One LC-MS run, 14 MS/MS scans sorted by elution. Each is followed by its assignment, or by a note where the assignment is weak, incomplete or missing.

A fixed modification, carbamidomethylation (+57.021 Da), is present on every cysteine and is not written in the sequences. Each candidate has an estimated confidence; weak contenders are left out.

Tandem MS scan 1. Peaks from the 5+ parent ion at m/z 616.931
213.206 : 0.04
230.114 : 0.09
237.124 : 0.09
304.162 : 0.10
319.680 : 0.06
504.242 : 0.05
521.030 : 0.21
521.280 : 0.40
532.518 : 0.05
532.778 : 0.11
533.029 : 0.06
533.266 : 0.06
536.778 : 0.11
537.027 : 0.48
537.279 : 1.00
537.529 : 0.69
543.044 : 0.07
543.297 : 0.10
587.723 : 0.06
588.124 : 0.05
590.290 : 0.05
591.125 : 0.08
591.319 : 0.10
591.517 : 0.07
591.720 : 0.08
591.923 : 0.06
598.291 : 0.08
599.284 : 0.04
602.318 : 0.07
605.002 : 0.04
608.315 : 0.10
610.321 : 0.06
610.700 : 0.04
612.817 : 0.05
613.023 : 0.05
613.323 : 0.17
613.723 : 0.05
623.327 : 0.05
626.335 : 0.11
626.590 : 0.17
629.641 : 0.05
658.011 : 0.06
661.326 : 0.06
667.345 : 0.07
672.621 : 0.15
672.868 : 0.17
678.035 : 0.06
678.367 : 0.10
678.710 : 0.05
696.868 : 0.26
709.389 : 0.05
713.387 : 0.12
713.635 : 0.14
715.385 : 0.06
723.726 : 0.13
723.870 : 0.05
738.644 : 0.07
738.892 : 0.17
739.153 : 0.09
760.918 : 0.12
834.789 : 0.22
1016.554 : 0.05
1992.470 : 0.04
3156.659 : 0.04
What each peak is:
b3 230.114
y2 304.162
y4 504.242
precursor-17^5 613.323
y11^2 623.327
y18^3 678.035
y18^3 M+1 678.367
y12^2 696.868
y19^3 723.726
b14^2 723.870
y13^2 760.918
y22^3 834.789
y18^2 1016.554
Best candidate: GATYGKPVHHGVNQLKFARSLQSVAEER isolated at M+1 (good, 90%)

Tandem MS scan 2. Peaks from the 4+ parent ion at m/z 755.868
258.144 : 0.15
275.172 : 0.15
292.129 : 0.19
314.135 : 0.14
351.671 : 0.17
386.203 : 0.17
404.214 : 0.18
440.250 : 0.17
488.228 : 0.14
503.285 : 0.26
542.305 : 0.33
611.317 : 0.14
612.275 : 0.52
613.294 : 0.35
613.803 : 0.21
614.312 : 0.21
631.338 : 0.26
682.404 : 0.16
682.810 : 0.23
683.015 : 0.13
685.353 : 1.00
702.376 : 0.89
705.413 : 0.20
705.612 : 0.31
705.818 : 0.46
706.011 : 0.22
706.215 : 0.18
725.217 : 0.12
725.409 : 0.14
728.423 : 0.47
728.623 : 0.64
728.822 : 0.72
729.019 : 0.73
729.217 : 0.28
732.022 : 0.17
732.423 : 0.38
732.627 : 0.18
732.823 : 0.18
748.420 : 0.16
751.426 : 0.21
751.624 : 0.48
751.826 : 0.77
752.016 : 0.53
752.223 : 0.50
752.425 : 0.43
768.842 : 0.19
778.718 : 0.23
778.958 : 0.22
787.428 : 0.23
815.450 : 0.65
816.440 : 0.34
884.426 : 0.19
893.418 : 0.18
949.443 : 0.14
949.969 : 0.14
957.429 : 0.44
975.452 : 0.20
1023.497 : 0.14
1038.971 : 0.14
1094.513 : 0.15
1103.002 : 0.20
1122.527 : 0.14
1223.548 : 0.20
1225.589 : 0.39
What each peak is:
y2-17 258.144
y2 275.172
b7^2 351.671
y3-18 386.203
y3 404.214
b9^2 488.228
y4 503.285
b6 542.305
y5-17 614.312
y5 631.338
y6-17 685.353
y6 702.376
y7 815.450
b16^2 957.429
b9 975.452
b17^2 1038.971
y17-17^2 1094.513
b18^2 1103.002
b10 1122.527
Best candidate: AGRTGVCICFYQNKEEYQLAQVEQK isolated at M+1 (good, 90%); AGRTGVCICFYQNKEEYQ[+0.9840]LAQVEQK (speculative, 5%)
Deamidation and a 13C precursor both add about 1 Da.

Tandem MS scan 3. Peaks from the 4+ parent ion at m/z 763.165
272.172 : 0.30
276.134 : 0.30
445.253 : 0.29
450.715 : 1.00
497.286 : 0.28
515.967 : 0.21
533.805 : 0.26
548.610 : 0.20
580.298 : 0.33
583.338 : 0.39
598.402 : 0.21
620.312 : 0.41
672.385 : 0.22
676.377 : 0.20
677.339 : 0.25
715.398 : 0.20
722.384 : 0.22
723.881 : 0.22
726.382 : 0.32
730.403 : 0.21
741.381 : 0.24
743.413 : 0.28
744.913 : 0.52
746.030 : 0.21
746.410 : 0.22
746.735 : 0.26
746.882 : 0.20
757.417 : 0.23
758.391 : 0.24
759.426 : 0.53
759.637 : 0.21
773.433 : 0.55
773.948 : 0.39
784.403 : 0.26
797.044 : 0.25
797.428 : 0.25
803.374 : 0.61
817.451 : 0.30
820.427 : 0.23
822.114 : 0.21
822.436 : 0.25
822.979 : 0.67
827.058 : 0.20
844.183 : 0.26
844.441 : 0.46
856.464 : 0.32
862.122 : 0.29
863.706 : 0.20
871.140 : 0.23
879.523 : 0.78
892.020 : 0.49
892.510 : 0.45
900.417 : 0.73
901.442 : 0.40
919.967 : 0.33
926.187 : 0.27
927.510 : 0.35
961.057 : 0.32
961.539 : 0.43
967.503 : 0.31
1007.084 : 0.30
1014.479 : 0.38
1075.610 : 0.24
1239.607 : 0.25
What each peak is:
y7^2 450.715
b13^3 515.967
y18^3 743.413
b13^2 773.433
y6 803.374
b14^2 822.979
b15^2 879.523
y7 900.417
b16^2 961.057
y8 1014.479
Best candidate: IKNVVHELRITNQVIYLNPPIEECR isolated at M+2 (fair, 80%); IKNVVHELRITNQVIYLN[+0.9840]PPIEECR isolated at M+1 (speculative, 5%)
Deamidation and a 13C precursor both add about 1 Da.

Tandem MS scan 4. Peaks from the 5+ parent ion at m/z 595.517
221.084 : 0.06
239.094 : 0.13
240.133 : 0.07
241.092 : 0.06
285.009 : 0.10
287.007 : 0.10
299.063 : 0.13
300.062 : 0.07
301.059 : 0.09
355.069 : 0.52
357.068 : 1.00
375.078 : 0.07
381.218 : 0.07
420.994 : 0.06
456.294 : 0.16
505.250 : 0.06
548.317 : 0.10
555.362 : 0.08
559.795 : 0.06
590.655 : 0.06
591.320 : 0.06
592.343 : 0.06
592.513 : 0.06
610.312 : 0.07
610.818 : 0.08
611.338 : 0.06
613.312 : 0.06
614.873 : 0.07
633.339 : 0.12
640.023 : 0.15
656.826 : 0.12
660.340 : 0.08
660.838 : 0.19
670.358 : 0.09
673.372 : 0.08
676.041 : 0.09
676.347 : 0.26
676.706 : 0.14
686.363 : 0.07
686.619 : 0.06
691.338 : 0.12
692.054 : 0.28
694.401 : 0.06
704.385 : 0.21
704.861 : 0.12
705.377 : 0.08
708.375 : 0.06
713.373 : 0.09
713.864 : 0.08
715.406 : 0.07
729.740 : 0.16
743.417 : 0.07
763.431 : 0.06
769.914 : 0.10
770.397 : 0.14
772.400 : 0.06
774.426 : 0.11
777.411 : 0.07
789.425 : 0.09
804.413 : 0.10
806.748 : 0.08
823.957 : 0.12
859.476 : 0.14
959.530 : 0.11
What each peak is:
b4 456.294
y4 505.250
b5 555.362
y9^2 559.795
y10^2 610.312
y10^2 M+1 610.818
b12^2 613.312
b13^2 656.826
y11^2 660.838
y18^3 676.041
y5 691.338
b14-17^2 704.861
y12-18^2 708.375
b14^2 713.373
b15^2 769.914
y6 804.413
Best candidate: VRTVVSGSCAAHSLLITTEGKLWSWGR isolated at M+2 (firm, 99%)

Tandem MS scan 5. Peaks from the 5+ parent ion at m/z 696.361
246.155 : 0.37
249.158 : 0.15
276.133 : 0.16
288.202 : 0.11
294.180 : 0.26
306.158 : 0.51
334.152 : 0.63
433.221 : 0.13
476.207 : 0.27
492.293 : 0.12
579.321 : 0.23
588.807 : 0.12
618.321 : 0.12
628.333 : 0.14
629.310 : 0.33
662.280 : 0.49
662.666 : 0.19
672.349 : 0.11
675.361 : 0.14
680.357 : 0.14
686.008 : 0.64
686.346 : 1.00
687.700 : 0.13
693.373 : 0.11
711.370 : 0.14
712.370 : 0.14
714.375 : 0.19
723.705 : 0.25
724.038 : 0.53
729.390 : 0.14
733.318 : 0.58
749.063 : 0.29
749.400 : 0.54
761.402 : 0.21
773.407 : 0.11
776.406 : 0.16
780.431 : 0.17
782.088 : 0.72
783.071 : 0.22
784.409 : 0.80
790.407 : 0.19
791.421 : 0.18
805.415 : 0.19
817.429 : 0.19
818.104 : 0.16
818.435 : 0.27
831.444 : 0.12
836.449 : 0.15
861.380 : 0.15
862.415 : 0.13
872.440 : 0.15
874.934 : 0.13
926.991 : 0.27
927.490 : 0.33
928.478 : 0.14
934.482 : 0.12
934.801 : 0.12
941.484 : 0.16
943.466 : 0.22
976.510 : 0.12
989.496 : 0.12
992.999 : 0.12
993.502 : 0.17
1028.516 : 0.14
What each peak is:
y2 246.155
internal-FAG 276.133
y4 476.207
b16^3 629.310
y5 662.280
b18^3 686.008
b18^3 M+1 686.346
b19^3 723.705
b19^3 M+1 724.038
y6 733.318
b20^3 761.402
y20^3 783.071
b21^3 790.407
b14^2 817.429
b7-18 836.449
y7 861.380
b15^2 874.934
b16^2 943.466
b17^2 992.999
b17^2 M+1 993.502
b18^2 1028.516
Best candidate: LGYIHRNFAGNRFSDHVALLSVFQAWDDAR isolated at M+2 (good, 90%)

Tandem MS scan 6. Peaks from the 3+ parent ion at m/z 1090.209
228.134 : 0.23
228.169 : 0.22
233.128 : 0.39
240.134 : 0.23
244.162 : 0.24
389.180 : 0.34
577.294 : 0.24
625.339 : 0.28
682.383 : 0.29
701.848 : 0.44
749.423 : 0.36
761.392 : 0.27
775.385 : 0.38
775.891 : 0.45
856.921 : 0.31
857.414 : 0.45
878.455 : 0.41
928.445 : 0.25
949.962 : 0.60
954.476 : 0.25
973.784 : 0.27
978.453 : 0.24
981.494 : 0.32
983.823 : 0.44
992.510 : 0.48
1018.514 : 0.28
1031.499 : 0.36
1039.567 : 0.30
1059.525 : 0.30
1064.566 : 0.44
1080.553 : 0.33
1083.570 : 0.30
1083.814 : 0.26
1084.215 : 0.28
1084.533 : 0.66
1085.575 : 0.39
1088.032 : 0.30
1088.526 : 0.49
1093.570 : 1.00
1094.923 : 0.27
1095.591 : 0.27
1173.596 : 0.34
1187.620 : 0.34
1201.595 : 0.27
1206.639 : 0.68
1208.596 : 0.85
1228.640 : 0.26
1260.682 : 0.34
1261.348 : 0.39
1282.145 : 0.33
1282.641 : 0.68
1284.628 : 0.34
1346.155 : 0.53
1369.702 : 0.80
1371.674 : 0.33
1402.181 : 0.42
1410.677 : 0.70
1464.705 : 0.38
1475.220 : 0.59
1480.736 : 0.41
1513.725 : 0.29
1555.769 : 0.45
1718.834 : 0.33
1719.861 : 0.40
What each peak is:
b5 577.294
b11^2 701.848
y6 749.423
b12^2 775.385
b12^2 M+1 775.891
b13^2 856.921
y7 878.455
b14^2 949.962
y8 992.510
b15^2 1031.499
precursor-17^3 1084.215
b16^2 1088.032
b16^2 M+1 1088.526
y9 1093.570
y10 1206.639
y18^2 1208.596
y19^2 1282.145
y19^2 M+1 1282.641
y20^2 1346.155
y11 1369.702
y21-17^2 1402.181
y21^2 1410.677
y12 1555.769
y13 1718.834
Best candidate: GYVKEQFAWRHFYWYLTNEGIQYLR isolated at M+1 (firm, 99%)

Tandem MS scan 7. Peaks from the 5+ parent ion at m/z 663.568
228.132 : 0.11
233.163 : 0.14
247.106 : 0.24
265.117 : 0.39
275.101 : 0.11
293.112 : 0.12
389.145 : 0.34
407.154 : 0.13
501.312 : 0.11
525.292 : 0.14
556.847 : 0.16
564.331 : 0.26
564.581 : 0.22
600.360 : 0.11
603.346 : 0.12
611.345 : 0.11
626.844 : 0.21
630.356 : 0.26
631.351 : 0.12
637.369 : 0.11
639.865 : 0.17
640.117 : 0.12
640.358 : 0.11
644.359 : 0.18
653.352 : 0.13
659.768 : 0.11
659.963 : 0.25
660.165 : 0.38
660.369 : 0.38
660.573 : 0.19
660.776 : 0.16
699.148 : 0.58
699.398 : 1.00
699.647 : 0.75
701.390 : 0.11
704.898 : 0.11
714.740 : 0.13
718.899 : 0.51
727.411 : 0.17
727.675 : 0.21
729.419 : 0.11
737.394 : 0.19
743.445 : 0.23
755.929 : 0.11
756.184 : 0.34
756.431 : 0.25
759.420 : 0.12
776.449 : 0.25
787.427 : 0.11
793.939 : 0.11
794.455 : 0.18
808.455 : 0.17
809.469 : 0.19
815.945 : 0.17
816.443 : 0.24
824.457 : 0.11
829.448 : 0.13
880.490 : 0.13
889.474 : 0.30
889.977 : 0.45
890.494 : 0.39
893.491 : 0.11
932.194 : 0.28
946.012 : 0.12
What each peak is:
a2 265.117
b2-18 275.101
b2 293.112
b3-18 389.145
b3 407.154
y13^3 525.292
y10^2 626.844
b11-18^2 653.352
precursor-18^5 659.768
precursor-17^5 659.963
precursor-17^5 M+1 660.165
precursor-17^5 M+2 660.369
precursor-17^5 M+3 660.573
y12^2 718.899
b13-18^2 759.420
y13^2 787.427
y14^2 815.945
y14^2 M+1 816.443
y15^2 889.474
y15^2 M+1 889.977
y16^2 946.012
Best candidate: EYNIGVLRHLQVIFGHLAASRLQYYVPR isolated at M+1 (good, 85%)

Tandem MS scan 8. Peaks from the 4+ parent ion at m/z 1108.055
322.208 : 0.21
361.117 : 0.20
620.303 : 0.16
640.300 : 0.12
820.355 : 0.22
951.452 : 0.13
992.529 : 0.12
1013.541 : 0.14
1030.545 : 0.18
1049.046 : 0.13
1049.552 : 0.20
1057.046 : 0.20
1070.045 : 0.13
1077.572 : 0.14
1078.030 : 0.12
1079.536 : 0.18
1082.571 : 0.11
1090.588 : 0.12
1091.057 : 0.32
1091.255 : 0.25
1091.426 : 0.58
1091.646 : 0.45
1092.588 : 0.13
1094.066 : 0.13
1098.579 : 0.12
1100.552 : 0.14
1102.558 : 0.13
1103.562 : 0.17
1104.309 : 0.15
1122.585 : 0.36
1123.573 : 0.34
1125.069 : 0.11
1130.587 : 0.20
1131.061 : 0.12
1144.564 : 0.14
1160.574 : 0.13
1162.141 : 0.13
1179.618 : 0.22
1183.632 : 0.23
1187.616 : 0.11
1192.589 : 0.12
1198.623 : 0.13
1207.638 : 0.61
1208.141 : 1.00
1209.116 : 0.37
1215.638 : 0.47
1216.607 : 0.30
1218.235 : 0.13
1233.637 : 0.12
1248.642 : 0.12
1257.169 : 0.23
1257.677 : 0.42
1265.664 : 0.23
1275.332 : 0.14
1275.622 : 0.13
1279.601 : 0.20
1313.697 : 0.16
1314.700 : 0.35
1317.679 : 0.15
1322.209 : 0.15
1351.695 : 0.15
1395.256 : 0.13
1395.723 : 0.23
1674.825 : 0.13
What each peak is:
internal-EAC 361.117
b6 620.303
b8-18 820.355
b9 951.452
y18^2 1049.046
y18^2 M+1 1049.552
b10 1079.536
precursor-17^4 1103.562
y19^2 1122.585
b11-64 1144.564
y21-18^2 1198.623
y21^2 1207.638
y21^2 M+1 1208.141
y22-17^2 1248.642
y22^2 1257.169
y22^2 M+1 1257.677
b12 1279.601
y23^2 1313.697
y24^2 1395.256
Best candidate: FQSSAVM[+15.9949]ALQEACEAYLVGLFEDTNLCAIHAKRVTIMPK isolated at M+1 (good, 90%)

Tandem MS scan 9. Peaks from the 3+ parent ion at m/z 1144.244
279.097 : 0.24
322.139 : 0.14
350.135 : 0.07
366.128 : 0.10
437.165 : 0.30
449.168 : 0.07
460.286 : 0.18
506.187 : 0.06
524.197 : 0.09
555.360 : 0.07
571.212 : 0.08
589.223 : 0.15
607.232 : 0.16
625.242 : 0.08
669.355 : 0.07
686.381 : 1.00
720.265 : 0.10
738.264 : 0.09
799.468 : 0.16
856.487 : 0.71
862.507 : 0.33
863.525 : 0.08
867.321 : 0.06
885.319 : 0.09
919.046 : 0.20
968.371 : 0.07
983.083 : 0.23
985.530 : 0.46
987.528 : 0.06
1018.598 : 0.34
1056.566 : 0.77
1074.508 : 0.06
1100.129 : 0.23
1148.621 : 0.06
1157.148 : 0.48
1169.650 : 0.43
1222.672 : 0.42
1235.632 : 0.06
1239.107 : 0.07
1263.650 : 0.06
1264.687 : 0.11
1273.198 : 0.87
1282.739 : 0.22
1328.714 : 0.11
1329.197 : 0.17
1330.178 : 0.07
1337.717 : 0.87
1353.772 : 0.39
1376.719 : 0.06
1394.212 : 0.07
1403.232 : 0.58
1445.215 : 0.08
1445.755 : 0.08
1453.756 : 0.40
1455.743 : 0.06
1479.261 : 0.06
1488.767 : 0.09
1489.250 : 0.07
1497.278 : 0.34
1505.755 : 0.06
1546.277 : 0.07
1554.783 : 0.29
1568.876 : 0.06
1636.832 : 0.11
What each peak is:
internal-YD 279.097
b3 322.139
internal-AYD 350.135
internal-YDS 366.128
b4 437.165
internal-STME 449.168
y4 460.286
b5-18 506.187
b5 524.197
b6-18 607.232
b6 625.242
y6-17 669.355
y6 686.381
y7 799.468
y8 856.487
y16^2 862.507
b8-18 867.321
b8 885.319
y17^2 919.046
b9-18 968.371
y18^2 983.083
y9 985.530
y19^2 1018.598
y10 1056.566
y20^2 1100.129
y21-17^2 1148.621
y21^2 1157.148
y11 1169.650
y22^2 1222.672
y23-17^2 1264.687
y23^2 1273.198
y12 1282.739
y24-18^2 1328.714
y24-17^2 1329.197
y24^2 1337.717
y13 1353.772
y25-18^2 1394.212
y25^2 1403.232
y26^2 1453.756
y27-17^2 1488.767
y27^2 1497.278
y28-17^2 1546.277
y28^2 1554.783
Best candidate: SAYDSTMETMNYAQIRTIAIIAEGIPEALTR isolated at M+1 (firm, 99%)

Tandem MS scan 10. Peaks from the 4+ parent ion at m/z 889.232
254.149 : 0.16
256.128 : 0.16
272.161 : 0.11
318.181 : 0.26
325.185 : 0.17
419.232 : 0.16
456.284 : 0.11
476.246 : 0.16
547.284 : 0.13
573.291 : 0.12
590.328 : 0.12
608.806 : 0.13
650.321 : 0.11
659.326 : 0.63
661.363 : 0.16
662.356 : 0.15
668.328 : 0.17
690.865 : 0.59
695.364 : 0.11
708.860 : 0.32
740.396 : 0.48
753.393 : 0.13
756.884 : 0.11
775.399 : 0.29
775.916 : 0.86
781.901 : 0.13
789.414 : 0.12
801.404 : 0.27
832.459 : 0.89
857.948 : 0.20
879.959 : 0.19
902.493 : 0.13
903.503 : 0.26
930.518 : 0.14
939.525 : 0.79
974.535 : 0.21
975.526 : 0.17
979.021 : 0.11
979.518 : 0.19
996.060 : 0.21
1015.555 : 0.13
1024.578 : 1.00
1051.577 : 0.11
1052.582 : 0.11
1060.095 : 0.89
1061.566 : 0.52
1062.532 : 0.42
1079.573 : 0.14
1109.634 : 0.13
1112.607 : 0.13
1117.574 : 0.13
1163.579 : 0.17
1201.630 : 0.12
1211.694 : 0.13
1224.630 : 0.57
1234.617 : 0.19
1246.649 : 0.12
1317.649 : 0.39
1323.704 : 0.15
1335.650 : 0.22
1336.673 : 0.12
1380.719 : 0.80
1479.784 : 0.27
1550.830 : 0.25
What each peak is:
internal-VTA-18 254.149
internal-VTA 272.161
b3 318.181
b4 419.232
y6-17 573.291
y6 590.328
b11-18^2 608.806
b12-18^2 659.326
y7 661.363
y13^2 662.356
b12^2 668.328
y14^2 690.865
b13-18^2 708.860
y15^2 740.396
b14^2 753.393
y8 775.399
y16^2 775.916
b15^2 781.901
y17^2 832.459
b17-18^2 879.959
y9 903.503
y19-18^2 930.518
y19^2 939.525
y10 974.535
y20^2 996.060
y21-18^2 1015.555
y21^2 1024.578
y22-17^2 1051.577
y22^2 1060.095
y11 1061.566
b9 1062.532
y23^2 1109.634
b10 1163.579
y12 1224.630
b11 1234.617
b12-18 1317.649
y13 1323.704
b12 1335.650
y14 1380.719
y15 1479.784
y16 1550.830
Best candidate: AFVTDWDKVTATVAGLTLLAVGVYSAKNATSVAGR isolated at M+1 (firm, 99%)

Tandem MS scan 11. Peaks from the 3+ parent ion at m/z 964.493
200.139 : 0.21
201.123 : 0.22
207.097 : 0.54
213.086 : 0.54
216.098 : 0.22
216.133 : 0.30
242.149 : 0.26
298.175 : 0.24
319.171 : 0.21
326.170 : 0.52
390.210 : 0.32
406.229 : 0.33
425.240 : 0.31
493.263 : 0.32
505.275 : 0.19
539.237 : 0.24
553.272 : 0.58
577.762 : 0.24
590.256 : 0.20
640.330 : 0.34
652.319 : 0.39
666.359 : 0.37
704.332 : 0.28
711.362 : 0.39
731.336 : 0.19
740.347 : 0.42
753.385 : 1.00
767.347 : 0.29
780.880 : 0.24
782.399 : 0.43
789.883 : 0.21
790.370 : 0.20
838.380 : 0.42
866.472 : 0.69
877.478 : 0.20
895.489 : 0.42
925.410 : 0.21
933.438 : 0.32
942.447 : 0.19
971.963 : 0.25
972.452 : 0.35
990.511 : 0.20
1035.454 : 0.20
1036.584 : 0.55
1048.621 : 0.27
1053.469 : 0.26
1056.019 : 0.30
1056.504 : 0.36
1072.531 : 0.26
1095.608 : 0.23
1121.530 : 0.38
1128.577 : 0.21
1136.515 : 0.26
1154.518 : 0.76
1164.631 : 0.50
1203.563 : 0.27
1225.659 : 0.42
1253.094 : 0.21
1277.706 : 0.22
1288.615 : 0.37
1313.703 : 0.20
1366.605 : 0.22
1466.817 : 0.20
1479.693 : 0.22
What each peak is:
internal-ASG 216.098
y3 319.171
y4 390.210
y5 553.272
y6 666.359
y7 753.385
y8 866.472
y10 1036.584
y11 1164.631
y12 1277.706
Best candidate: IMFETFNVPAMYVAIQAVLSLYASGR (good, 90%)

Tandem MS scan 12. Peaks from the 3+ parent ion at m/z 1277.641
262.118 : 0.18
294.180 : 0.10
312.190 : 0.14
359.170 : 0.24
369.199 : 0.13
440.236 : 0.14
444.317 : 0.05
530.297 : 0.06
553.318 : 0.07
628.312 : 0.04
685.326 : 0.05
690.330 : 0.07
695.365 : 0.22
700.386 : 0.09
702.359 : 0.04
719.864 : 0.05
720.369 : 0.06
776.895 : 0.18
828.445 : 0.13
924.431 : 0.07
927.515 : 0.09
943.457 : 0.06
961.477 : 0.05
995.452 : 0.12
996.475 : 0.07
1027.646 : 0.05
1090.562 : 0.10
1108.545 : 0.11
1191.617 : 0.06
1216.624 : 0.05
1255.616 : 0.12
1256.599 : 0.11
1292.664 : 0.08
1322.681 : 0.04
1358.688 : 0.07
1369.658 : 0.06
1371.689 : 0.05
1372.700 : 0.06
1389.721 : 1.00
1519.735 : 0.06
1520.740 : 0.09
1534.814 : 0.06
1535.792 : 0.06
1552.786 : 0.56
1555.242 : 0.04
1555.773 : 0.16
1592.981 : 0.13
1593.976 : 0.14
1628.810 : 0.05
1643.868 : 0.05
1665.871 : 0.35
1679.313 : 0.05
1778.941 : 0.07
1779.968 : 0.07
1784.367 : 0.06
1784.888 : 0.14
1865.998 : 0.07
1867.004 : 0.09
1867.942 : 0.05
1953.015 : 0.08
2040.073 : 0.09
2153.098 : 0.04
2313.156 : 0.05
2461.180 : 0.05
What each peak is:
b2 262.118
internal-PIT-18 294.180
internal-PIT 312.190
b3 359.170
y3 369.199
y4 440.236
internal-PITFA 530.297
y5 553.318
internal-PITFAC 690.330
y12^2 695.365
y6 700.386
b6-18 702.359
b6 720.369
y13^2 776.895
y7 828.445
y8 927.515
y9 1090.562
y10 1191.617
y11 1292.664
y23^2 1322.681
b12 1369.658
y12-17 1372.700
y12 1389.721
y26^2 1519.735
y13 1552.786
y27^2 1555.242
y28^2 1628.810
y14 1665.871
y29^2 1679.313
y15 1778.941
y31^2 1784.367
y16 1865.998
y16 M+1 1867.004
y17 1953.015
y18 2040.073
y19 2153.098
y20 2313.156
Best candidate: NFPITFACYAALFCLSSSIIYPTTYVQFLAHGR isolated at M+2 (firm, 99%)

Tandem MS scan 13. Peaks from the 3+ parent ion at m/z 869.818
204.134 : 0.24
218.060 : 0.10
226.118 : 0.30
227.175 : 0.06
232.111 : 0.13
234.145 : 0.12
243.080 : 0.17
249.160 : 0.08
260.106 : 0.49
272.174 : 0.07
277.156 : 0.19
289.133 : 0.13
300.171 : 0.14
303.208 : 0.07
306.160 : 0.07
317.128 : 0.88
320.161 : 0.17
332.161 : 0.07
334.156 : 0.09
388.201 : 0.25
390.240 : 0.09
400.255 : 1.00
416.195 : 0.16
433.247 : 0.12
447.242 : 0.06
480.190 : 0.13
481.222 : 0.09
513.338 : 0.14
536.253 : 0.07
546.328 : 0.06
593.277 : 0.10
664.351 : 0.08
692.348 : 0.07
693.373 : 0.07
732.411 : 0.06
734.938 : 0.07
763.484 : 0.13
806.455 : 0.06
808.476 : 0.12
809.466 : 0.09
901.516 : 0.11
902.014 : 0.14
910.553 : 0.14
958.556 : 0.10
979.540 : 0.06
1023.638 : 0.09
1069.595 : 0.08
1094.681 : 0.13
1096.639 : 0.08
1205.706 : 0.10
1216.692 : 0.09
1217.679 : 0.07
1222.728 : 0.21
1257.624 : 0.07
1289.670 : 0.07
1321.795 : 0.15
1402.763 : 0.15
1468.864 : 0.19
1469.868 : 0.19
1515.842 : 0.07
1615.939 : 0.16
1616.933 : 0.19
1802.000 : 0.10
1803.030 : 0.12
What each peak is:
y2 204.134
internal-CG 218.060
internal-LL 227.175
a2 232.111
internal-YL-28 249.160
b2 260.106
internal-LW-28 272.174
internal-YL 277.156
a3 289.133
internal-LW 300.171
y3 303.208
internal-WF-28 306.160
b3 317.128
internal-GVY 320.161
internal-WF 334.156
a4 388.201
internal-YLL 390.240
y4 400.255
b4 416.195
internal-GVYL 433.247
internal-LWF 447.242
internal-CGVY 480.190
internal-WFF 481.222
y5 513.338
a6 664.351
b6 692.348
y13^2 734.938
y7 763.484
y14^2 808.476
y15^2 901.516
y15^2 M+1 902.014
y8 910.553
y9 1023.638
y10 1094.681
y11-17 1205.706
y11 1222.728
y12 1321.795
y13 1468.864
y13 M+1 1469.868
y14 1615.939
y14 M+1 1616.933
y15 1802.000
Best candidate: VCGVYLLWFFVQALFHLLPVGK isolated at M+1 (firm, 99%)

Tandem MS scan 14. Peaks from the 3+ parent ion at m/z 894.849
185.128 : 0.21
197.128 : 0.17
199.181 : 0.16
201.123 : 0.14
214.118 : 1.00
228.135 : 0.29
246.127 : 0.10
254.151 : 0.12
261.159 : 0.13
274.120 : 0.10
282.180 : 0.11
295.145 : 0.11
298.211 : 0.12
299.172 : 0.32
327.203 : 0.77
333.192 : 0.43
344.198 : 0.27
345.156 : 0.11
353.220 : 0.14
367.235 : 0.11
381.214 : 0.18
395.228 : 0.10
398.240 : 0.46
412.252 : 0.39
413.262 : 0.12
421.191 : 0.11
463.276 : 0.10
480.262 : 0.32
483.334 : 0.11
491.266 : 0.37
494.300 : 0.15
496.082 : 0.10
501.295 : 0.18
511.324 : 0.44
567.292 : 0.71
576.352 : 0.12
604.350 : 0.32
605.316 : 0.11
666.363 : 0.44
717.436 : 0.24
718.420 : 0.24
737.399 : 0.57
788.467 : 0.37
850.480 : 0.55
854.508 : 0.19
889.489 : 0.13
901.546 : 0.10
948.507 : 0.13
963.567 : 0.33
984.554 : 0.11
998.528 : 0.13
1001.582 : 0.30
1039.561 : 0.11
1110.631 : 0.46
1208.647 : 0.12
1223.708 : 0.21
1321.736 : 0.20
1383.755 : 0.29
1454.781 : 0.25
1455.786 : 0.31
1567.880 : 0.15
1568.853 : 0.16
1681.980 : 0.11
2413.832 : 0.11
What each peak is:
internal-LA 185.128
internal-PV 197.128
b2 214.118
internal-NL 228.135
internal-CL-28 246.127
internal-FI 261.159
internal-CL 274.120
internal-ALP 282.180
internal-FF 295.145
internal-LAL 298.211
internal-NLA 299.172
b3 327.203
y2 333.192
internal-PVF 344.198
b4-17 381.214
b4 398.240
internal-NLAL 412.252
internal-CLF 421.191
y3 480.262
internal-PVFF 491.266
b5-17 494.300
b5 511.324
y4 567.292
internal-PVFFI 604.350
y5 666.363
internal-PVFFIL 717.436
y6 737.399
y7 850.480
b8 854.508
y8 963.567
b9-17 984.554
b9 1001.582
y9 1110.631
y10 1223.708
y11 1383.755
y12 1454.781
y12 M+1 1455.786
y13 1567.880
Best candidate: VNLALPVFFILACLFLIAVSFWK isolated at M+1 (firm, 99%)

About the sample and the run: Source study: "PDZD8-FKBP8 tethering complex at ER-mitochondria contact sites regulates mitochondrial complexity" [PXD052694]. Taxonomy: Mus musculus. Proximity labeling with TurboID knocked into the endogenous Pdzd8 locus of mouse Neuro2a cells was used to identify proteins near PDZD8 at ER-mitochondria contact sites. Cells were labeled with biotin and biotinylated peptides were enriched and identified by LC-MS/MS. Biotin 50 µM 30 min labeling; SDS lysis, acetone precipitation, urea denaturation, reduction/alkylation, trypsin digestion, streptavidin bead enrichment of biotinylated peptides; nano-LC C18 120 min gradient, Q Exactive Plus, top-15 HCD DDA. Conditions of this sample: strain: Neuro2a; material: cells; genotype: Pdzd8-V5-TurboID knock-in; treatment: biotin; dose: 50 µM; time: 30 min; medium: DMEM complete; extract: streptavidin-enriched biotinylated peptides. Proteolysis: trypsin.